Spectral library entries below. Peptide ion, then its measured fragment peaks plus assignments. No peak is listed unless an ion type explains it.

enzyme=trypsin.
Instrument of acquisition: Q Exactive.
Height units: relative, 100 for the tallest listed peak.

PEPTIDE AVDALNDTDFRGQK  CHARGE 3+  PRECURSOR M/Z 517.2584
<pre>
120.081 17 imm(F)
129.102 42 y1-H2O
130.087 8 y1-NH3
143.118 100 a2
147.113 9 y1
157.134 12 AL-CO internal
159.076 22 DA-CO internal
171.113 25 b2
185.129 4 AL internal
187.071 26 DA internal
187.108 7 VD-CO internal
215.103 7 VD internal
217.082 4 DT internal
228.134 8 LN internal
230.077 6 ND internal
258.145 4 a3
286.139 17 b3
300.156 7 DAL internal
426.223 5 y7^2+
540.758 6 y9^2+
618.337 7 y5-NH3
635.364 34 y5
750.390 11 y6
851.436 19 y7
949.442 5 y8-NH3
966.463 16 y8
1063.481 11 y9-NH3
1080.509 21 y9
</pre>
Confidence: very strong

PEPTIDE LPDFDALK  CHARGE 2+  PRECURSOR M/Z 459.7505
<pre>
120.081 23 imm(F)
129.102 67 y1-H2O
130.086 62 y1-NH3
147.112 63 y1
183.149 15 a2
260.197 21 y2
331.235 40 y3
334.139 24 FDA internal
360.156 13 PDF internal
378.129 38 DFD internal
403.208 69 y7^2+
446.263 19 y4
449.167 30 DFDA internal
475.182 53 PDFD internal
546.222 48 PDFDA internal
593.330 48 y5
631.308 28 a6
659.301 14 b6
708.357 100 y6
805.412 47 y7
</pre>
Confidence: very strong

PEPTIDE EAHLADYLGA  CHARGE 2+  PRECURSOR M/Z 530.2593
<pre>
129.066 11 y2-H2O
136.076 53 imm(Y)
147.076 100 y2
171.113 9 LG internal
209.104 9 AH internal
223.156 8 HL-CO internal
251.150 19 HL internal
320.135 33 b3-H2O
322.187 11 AHL internal
338.145 78 b3
423.236 9 a4
433.220 16 b4-H2O
437.215 23 HLAD internal
451.230 34 b4
504.256 11 b5-H2O
522.267 20 b5
619.283 37 b6-H2O
637.294 68 b6
772.361 23 a7
782.349 6 b7-H2O
800.356 43 b7
</pre>
Confidence: very strong

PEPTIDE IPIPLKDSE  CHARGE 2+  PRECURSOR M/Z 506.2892
<pre>
183.149 100 a2
211.144 52 b2
242.186 5 LK internal
244.130 5 KD internal
339.240 10 PLK internal
344.679 8 y6^2+
454.268 14 PLKD internal
478.214 25 y4
541.299 6 PLKDS internal
591.298 8 y5
670.342 6 y6-H2O
688.351 59 y6
801.437 5 y7
</pre>
Confidence: very strong